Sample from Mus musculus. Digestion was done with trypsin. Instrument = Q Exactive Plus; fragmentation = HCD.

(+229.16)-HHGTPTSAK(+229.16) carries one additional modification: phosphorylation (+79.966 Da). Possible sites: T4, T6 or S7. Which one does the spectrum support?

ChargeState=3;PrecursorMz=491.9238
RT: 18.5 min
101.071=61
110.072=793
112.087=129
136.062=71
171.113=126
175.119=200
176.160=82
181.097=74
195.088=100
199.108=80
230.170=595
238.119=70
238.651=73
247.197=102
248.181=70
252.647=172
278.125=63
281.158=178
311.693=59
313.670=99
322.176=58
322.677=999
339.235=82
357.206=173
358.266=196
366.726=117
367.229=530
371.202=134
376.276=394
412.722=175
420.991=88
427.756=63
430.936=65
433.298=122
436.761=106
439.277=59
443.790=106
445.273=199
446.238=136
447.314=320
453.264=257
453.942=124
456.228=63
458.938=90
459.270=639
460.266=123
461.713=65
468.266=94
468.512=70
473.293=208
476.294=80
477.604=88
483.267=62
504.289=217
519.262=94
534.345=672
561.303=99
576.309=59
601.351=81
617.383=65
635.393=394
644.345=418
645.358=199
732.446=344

The fragment evidence, y(5)^2+ at 366.726, y(4) at 635.393 and y(5) at 732.446, agrees with T4 but not with T6. Supporting ion data: y(3) at 534.345, y(4) at 635.393 and y(5) at 732.446. Fit: T4, not S7. The site is T4: (+229.16)-HHGT(+79.97)PTSAK(+229.16).

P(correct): 99%
Peak identities: 322.677 (b(4)-H3PO4^2+), 110.072 (Imm-H), 534.345 (y(3)), 459.270 (prec-H3PO4^3+), 230.170 (whole tag), 367.229 (b(1)), 644.345 (b(4)-H3PO4), 635.393 (y(4)), 376.276 (y(1)), 732.446 (y(5)), 447.314 (y(2)), 504.289 (b(2)), 358.266 (y(1)-H2O), 281.158 (b(3)^2+), 252.647 (b(2)^2+), 371.202 (b(5)-H3PO4^2+), 171.113 (PT-CO internal), 366.726 (y(5)^2+), 436.761 (y(7)-H3PO4^2+), 195.088 (HG internal), 339.235 (a(1)), 476.294 (a(2)), 199.108 (PT internal), 181.097 (PT-H2O internal), 617.383 (y(4)-H2O), 461.713 (b(6)-H2O^2+)